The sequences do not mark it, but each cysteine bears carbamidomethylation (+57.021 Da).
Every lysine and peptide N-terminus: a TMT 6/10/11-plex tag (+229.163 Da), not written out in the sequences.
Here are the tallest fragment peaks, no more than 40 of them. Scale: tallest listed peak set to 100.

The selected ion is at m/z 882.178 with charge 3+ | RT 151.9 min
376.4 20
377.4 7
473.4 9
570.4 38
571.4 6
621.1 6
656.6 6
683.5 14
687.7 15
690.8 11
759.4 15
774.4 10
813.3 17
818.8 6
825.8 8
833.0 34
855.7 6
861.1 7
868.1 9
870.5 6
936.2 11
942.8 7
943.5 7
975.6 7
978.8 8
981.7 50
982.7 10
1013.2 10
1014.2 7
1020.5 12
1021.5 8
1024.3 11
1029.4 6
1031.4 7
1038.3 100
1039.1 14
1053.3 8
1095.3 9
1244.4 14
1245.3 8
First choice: DLNSDMDSILASLKLPPK
Probability correct: 99%
Modified residues: only the fixed ones
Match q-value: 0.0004
Taxon: Homo sapiens
Residues the ladder does not order: D1-D5, S8-L10, S12-K14
Matched peaks: b15^2+ (1038.3) | b14^2+ (981.7) | y3 (570.4) | y1 (376.4) | y11^2+ (813.3) | y4 (683.5) | b7 (1020.5) | y13^2+ (936.2) | b5 (774.4) | y2 (473.4) | b7 13C (1021.5) | y1 13C (377.4) | y12^2+ (870.5) | y3 13C (571.4) | y7^2+ (621.1) | y8^2+ (656.6)

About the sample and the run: The material is from Homo sapiens. Recorded for this sample: fraction: 2. Enzyme used for proteolysis: trypsin. Precursors were fragmented using CID; instrument: Orbitrap Fusion Lumos. Fragment masses are of low resolution, good to about 0.5 m/z.